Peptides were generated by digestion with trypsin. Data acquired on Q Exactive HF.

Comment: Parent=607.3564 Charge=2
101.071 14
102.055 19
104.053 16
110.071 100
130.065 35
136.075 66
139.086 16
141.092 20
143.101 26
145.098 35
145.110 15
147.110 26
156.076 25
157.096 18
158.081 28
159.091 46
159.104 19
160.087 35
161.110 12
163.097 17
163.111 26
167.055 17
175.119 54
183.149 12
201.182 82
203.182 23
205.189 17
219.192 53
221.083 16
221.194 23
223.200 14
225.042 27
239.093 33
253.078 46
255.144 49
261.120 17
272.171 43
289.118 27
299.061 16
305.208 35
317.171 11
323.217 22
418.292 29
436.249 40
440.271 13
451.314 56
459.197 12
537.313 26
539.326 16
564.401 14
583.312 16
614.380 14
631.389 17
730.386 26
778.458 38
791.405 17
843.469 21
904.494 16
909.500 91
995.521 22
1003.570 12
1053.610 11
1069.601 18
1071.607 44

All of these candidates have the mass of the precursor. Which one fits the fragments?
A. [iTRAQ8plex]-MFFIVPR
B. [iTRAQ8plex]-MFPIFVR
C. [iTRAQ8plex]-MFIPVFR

A, peptide [iTRAQ8plex]-MFFIVPR. b and y ions matched: 8 for A, 5 for B and 5 for C.

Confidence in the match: 98%
Assignments:
| m/z | ion |
|---|---|
| 175.119 | y1+ |
| 272.171 | y2+ |
| 631.389 | y5+ |
| 778.458 | y6+ |
| 436.249 | b1+ |
| 583.312 | b2+ |
| 730.386 | b3+ |
| 843.469 | b4+ |
| 255.144 | y2-NH3+ |
| 104.053 | M immonium |
| 305.208 | whole tag |